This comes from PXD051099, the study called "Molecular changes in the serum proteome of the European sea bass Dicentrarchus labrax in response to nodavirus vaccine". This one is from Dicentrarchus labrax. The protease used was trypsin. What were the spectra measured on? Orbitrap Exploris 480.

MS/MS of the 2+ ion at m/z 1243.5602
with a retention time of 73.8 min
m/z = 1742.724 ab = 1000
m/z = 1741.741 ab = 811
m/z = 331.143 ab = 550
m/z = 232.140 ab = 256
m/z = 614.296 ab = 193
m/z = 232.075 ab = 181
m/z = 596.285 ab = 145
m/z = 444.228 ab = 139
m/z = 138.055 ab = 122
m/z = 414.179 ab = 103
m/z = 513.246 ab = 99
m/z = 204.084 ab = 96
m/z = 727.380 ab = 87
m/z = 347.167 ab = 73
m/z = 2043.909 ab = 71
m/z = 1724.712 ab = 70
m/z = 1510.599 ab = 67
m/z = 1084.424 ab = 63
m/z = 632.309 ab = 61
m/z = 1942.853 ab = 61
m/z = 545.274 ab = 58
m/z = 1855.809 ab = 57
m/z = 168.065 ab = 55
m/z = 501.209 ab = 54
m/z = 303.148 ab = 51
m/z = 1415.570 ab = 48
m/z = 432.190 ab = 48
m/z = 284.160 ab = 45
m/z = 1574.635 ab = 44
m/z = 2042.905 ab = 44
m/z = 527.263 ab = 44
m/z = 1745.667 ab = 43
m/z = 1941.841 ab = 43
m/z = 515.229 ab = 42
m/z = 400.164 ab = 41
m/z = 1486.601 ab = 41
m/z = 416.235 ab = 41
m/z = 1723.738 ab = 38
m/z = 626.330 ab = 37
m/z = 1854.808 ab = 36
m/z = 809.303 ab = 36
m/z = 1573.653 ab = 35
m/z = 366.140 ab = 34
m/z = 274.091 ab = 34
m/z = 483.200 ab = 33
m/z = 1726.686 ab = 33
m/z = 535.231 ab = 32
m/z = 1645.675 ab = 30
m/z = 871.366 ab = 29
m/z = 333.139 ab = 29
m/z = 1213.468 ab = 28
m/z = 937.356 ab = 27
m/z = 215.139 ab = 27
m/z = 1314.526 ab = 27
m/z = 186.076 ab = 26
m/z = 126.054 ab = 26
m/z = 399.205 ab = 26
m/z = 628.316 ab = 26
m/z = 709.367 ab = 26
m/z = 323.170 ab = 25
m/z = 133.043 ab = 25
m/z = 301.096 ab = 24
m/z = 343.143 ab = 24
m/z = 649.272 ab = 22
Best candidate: C[Carbamidomethyl]AVITSIPASATTEFQC[Carbamidomethyl]NGMDGR - confident, 99%
PTMs: carbamidomethylation on C1 and carbamidomethylation on C17
Formula: C101H164N30O37S3
Calculated monoisotopic mass: 2485.1036 Da
Precursor mass error: +0.9 ppm
Intensity explained: 58%
Protein match: Fucose binding lectin (B5AXH0)
Protein positions: 263-285
Species: Dicentrarchus labrax
Marked peaks:
| m/z | ion |
|---|---|
| 133.043 | a1+ |
| 215.139 | int IT |
| 232.075 | b2+ |
| 232.140 | y2+ |
| 303.148 | a3+ |
| 331.143 | b3+ |
| 347.167 | y3+ |
| 416.235 | a4+ |
| 444.228 | b4+ |
| 527.263 | b5-H2O+ |
| 535.231 | y5+ |
| 545.274 | b5+ |
| 614.296 | b6-H2O+ |
| 632.309 | b6+ |
| 649.272 | y6+ |
| 727.380 | b7-H2O+ |
| 809.303 | y7+ |
| 871.366 | y16++ |
| 937.356 | y8+ |
| 1084.424 | y9+ |
| 1213.468 | y10+ |
| 1314.526 | y11+ |
| 1415.570 | y12+ |
| 1486.601 | y13+ |
| 1573.653 | y14+ |
| 1724.712 | y16-NH3+ |
| 1741.741 | y16+ |
| 1854.808 | y17+ |
| 1855.809 | y17+ isotope |
| 1941.841 | y18+ |
| 1942.853 | y18+ isotope |
| 2042.905 | y19+ |
| 2043.909 | y19+ isotope |